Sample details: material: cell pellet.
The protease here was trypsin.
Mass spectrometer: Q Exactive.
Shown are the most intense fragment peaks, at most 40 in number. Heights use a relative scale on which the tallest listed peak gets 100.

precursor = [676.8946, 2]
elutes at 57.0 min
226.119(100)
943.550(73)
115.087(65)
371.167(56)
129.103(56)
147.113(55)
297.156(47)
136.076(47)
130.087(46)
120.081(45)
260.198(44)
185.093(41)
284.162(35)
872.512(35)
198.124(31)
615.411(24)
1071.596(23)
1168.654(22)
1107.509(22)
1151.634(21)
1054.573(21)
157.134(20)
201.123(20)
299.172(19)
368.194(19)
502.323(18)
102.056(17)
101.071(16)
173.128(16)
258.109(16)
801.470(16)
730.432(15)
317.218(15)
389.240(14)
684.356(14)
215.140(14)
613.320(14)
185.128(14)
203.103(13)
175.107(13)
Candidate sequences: {"IAPQAAADLLEIK": "99%"}
Calculated monoisotopic mass: 1351.7711 Da
Intensity explained: 52%
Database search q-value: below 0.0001
Protein: RelE/StbE family addiction module toxin (HMPREF9195_00566, A0AA87NSW5)
Protein positions: 6-18
Order not shown by the fragments: I1-A2
Peaks accounted for: 943.550 [y9]; 129.103 [y1-H2O]; 147.113 [y1]; 297.156 [internal-APQ]; 130.087 [y1-NH3]; 260.198 [y2]; 872.512 [y8]; 615.411 [y5]; 1071.596 [y10]; 1168.654 [y11]; 1151.634 [y11-NH3]; 1054.573 [y10-NH3]; 157.134 [a2]; 368.194 [internal-APQA]; 502.323 [y4]; 102.056 [E immonium]; 101.071 [Q immonium]; 258.109 [internal-AAD]; 801.470 [y7]; 730.432 [y6]; 389.240 [y3]; 185.128 [b2]